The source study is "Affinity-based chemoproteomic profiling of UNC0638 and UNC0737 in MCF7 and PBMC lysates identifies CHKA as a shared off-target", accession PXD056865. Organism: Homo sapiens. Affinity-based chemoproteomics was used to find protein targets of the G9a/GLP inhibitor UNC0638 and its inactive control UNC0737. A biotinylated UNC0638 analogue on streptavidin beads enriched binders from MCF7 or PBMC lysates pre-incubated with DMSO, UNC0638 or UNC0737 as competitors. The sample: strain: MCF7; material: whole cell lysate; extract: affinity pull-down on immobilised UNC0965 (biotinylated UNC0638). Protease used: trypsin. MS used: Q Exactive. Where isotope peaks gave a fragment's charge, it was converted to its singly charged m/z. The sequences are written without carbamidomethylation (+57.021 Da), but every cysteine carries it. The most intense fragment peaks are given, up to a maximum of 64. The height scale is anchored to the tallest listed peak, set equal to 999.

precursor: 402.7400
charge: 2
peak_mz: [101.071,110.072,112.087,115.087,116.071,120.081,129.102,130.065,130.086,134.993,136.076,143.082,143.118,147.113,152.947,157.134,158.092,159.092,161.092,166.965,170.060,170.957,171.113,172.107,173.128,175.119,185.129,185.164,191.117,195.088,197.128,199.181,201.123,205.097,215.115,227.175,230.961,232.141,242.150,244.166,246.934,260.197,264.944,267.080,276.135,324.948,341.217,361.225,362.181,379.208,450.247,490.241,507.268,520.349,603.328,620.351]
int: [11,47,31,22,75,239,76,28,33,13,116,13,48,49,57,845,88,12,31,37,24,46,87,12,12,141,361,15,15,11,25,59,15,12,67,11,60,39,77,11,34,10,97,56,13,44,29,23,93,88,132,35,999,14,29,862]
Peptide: ALLGAFGR (very strong)
Chemical formula: C37H61N11O9; Monoisotopic mass: 803.4654 Da; Explained intensity: 79%; Backbone bonds with an ion: 6 of 7; From protein: Pseudouridylate synthase 1 homolog (PUS1, Q9Y606); Location: 7-14; Protein's organism: Homo sapiens; Neutral mass: 803.465 Da; Order not shown by the fragments: A1-L2
Assignments:
immonium R-NH3	112.09
immonium F	120.08
internal-LG-CO	143.12
a2	157.13
y1-NH3	158.09
internal-LG	171.11
y1	175.12
b2	185.13
internal-LL-CO	199.18
internal-FG	205.10
y2-NH3	215.12
internal-LL	227.18
y2	232.14
internal-LGA	242.15
internal-GAF	276.14
y3-NH3	362.18
y3	379.21
y4	450.25
y5-NH3	490.24
y5	507.27
y6-NH3	603.33
y6	620.35